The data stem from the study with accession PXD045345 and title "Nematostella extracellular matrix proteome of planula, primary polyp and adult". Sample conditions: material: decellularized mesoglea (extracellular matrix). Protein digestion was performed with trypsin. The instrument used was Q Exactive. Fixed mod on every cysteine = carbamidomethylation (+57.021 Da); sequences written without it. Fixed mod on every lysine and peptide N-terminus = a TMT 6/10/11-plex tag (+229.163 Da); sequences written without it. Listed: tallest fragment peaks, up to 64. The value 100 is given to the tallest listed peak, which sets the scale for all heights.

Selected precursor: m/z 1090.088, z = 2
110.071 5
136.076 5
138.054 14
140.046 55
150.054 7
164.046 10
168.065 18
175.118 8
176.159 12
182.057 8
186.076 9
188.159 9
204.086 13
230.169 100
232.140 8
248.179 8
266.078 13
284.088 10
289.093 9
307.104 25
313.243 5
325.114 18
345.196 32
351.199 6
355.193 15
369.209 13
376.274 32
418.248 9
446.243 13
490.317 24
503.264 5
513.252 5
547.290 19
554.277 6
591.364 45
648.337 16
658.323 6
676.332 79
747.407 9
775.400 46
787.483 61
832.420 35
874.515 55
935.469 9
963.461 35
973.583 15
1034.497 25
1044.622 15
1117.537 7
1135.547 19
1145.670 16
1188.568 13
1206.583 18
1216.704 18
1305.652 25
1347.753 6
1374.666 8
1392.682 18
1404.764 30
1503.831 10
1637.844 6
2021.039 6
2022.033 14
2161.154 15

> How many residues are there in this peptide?
17 residues long.

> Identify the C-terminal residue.
Lysine (K).

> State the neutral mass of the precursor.
2178.161 Da, i.e. (m/z − 1.00728) × 2.

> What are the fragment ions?
y1 +K at 376.274, y2 +N at 490.317, y3 +T at 591.364, y5 +PV at 787.483, y6 +S at 874.515, y7 +V at 973.583, y8 +A at 1044.622, y9 +T at 1145.670, y10 +A at 1216.704, y11 +M at 1347.753, y12 +G at 1404.764, y13 +V at 1503.831, b1 +D at 345.196, b2 +T at 446.243, b3 +T at 547.290, b4 +E at 676.332, b5 +V at 775.400, b6 +G at 832.420, b7 +M at 963.461, b8 +A at 1034.497, b9 +T at 1135.547, b10 +A at 1206.583, b11 +V at 1305.652, b12 +S at 1392.682, b4-H2O at 658.323, b9-H2O at 1117.537, b10-H2O at 1188.568, b12-H2O at 1374.666, a2 at 418.248, a4 at 648.337, a5 at 747.407, a7 at 935.469, whole tag at 230.169

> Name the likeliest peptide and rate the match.
DTTEVGMATAVSPVTNK - 0.99